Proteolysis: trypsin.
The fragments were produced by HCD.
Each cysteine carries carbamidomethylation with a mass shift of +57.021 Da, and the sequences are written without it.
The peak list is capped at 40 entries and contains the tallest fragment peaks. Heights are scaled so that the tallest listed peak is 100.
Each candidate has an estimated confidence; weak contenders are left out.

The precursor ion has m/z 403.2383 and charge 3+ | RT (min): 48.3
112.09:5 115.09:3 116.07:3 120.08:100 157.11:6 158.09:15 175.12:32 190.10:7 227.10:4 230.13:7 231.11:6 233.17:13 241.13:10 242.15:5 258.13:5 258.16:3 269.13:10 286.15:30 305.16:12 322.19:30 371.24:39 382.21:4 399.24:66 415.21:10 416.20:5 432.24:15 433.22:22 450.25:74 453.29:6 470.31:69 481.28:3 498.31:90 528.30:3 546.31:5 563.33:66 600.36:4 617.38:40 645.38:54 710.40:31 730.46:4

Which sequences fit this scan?
- RELVFLQFR	confident, 99%

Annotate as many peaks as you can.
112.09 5 immonium R-NH3
115.09 3 none
116.07 3 none
120.08 100 immonium F
157.11 6 y1-H2O
158.09 15 y1-NH3
175.12 32 y1
190.10 7 none
227.10 4 none
230.13 7 none
231.11 6 none
233.17 13 none
241.13 10 none
242.15 5 internal LQ
258.13 5 none
258.16 3 a2
269.13 10 b2-NH3
286.15 30 b2
305.16 12 y2-NH3
322.19 30 y2
371.24 39 a3
382.21 4 b3-NH3
399.24 66 b3
415.21 10 none
416.20 5 none
432.24 15 y3-H2O
433.22 22 y3-NH3
450.25 74 y3
453.29 6 none
470.31 69 a4
481.28 3 b4-NH3
498.31 90 b4
528.30 3 none
546.31 5 y4-NH3
563.33 66 y4
600.36 4 none
617.38 40 a5
645.38 54 b5
710.40 31 y5
730.46 4 none

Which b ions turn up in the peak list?
b2, b3, b4 and b5.

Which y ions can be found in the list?
y1, y2, y3, y4 and y5.

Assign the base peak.
m/z 120.08, ion immonium F, the immonium ion of phenylalanine.

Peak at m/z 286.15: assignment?
m/z 286.15 represents b2, namely the first 2 residues (RE), charge 1+.